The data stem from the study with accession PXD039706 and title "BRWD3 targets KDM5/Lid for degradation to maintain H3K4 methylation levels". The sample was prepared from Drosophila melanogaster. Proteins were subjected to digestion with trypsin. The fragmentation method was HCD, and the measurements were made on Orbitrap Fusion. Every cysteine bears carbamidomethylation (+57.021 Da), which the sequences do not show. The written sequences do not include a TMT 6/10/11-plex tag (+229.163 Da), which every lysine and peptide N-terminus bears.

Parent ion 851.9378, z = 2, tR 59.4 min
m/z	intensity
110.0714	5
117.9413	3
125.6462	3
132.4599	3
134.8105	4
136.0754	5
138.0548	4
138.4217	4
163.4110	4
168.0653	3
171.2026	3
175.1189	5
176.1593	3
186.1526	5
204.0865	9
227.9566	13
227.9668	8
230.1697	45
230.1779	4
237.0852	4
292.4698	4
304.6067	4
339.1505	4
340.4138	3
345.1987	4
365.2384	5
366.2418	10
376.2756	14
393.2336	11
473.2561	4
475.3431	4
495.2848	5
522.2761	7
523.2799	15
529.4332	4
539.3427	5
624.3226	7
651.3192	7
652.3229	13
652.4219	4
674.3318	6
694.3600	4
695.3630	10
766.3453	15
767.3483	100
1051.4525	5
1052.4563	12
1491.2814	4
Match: DQSNFDDIYK
ID confidence: probable, 90%
Could also be: none found
Modifications: only the fixed ones; Molecular formula: C70[13C]8H117N15[15N]2O25; Calculated monoisotopic mass: 1701.8616 Da; Precursor mass error: -0.3 ppm; Matched intensity: 21%; Protein: DNA-directed RNA polymerases I and III subunit RPAC1 (Polr1C, Q9VMX3); Protein's organism: Drosophila melanogaster; Order not shown by the fragments: S3-N4, F5-D7
Assignments:
376.2756,y1
539.3427,y2
652.4219,y3
345.1987,b1
473.2561,b2
674.3318,b4
1051.4525,b7
136.0754,Y immonium
230.1697,cleaved tag